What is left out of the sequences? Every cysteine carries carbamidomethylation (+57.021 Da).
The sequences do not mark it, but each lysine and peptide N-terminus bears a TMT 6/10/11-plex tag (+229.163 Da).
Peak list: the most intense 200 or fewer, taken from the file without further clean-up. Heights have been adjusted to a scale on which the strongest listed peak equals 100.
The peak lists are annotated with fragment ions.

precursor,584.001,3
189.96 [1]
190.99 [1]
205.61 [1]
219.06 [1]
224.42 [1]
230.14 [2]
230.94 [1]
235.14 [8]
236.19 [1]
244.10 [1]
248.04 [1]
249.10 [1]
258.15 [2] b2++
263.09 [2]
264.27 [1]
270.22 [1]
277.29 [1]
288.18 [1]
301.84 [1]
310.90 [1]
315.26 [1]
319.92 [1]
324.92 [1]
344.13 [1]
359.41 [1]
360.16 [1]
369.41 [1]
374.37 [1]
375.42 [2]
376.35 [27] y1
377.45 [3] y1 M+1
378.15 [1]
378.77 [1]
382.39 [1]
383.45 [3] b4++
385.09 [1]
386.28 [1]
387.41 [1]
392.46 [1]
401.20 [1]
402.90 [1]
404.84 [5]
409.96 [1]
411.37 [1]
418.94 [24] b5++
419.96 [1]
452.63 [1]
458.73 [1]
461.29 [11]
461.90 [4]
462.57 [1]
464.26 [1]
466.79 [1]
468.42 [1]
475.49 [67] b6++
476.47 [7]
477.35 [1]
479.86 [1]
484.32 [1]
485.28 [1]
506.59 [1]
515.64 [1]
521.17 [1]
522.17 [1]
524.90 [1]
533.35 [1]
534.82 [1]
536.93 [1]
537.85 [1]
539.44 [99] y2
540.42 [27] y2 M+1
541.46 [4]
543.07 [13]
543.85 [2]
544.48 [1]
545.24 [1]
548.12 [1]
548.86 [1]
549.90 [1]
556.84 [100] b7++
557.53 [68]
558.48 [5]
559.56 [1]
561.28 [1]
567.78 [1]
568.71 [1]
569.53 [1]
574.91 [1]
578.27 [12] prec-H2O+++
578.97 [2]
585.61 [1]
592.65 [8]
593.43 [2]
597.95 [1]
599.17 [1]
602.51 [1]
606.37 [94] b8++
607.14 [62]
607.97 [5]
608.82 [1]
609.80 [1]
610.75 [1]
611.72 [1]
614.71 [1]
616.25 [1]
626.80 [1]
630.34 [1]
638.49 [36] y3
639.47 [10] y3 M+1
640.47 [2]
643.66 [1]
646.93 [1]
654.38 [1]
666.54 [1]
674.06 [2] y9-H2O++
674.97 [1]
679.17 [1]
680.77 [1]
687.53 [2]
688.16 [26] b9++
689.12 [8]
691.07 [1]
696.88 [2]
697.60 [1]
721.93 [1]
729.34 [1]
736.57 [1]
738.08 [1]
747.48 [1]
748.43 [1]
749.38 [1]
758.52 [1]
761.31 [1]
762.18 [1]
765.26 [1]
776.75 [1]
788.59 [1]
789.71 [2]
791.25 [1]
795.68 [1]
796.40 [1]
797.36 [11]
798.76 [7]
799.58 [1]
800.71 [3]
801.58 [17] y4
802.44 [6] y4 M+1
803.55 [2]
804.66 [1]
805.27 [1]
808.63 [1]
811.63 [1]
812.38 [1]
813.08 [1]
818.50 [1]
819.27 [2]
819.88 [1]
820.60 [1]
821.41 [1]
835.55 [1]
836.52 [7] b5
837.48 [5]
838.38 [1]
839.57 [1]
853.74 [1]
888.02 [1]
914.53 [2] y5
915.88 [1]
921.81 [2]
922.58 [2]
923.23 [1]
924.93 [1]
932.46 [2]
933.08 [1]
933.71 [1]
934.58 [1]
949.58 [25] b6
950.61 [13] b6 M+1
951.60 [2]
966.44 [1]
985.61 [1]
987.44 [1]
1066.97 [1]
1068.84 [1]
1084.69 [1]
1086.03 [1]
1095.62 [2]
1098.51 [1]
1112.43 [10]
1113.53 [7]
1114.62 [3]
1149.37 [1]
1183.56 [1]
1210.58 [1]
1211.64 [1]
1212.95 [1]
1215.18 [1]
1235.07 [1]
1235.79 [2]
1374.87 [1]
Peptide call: RESYAIYVYK, high
Modifications: only the fixed ones | Bonds covered: 7 of 9

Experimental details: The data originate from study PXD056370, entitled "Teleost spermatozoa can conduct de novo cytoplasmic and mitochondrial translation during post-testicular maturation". The origin of the sample is Sparus aurata. Digestion protease: trypsin. Fragmentation | CID. The fragment scans are low resolution (about ±0.5 m/z).